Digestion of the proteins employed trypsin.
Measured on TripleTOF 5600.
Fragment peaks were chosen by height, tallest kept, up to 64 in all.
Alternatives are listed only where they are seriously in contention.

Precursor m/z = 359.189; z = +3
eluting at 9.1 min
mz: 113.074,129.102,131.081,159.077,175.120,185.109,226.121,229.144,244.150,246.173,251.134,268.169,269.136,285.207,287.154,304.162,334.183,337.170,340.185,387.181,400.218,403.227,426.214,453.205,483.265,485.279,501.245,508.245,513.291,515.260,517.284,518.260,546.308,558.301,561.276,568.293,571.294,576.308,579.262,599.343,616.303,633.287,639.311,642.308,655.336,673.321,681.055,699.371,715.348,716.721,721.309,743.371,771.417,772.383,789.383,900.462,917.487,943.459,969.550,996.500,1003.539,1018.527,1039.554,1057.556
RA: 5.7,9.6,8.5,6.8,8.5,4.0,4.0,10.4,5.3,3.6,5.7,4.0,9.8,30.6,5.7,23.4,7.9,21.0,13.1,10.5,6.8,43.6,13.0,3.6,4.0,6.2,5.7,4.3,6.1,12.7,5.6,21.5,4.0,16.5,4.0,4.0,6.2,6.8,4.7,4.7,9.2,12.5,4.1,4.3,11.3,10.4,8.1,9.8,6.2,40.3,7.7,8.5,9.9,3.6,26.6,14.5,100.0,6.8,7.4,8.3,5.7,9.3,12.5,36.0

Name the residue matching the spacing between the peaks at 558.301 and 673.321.
The gap amounts to 115.020; the matching residue is aspartate (D) at residue mass 115.027.

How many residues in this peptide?
9 residues.

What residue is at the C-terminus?
R = arginine.

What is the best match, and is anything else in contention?
1. GTKRDDVER (secure)

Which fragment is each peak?
917.49,y(7)+
403.23,y(3)+
285.21,internal KR
789.38,y(6)+
304.16,y(2)+
518.26,y(4)+
337.17,b(6)++
558.30,b(5)+
900.46,y(7)-NH3+
515.26,internal KRDD
633.29,y(5)+
673.32,b(6)+
1018.53,y(8)+
131.08,a(2)+
175.12,y(1)+
159.08,b(2)+
501.25,y(8)-NH3++
772.38,b(7)+

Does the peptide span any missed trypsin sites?
2, located after K3 and R4.

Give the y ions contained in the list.
y1, y2, y3, y4, y5, y6, y7 and y8.

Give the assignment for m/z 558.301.
mz=558.301; ion=b(5)+; description=the first 5 residues (GTKRD), charge 1+

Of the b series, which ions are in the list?
b2, b5, b6 and b7.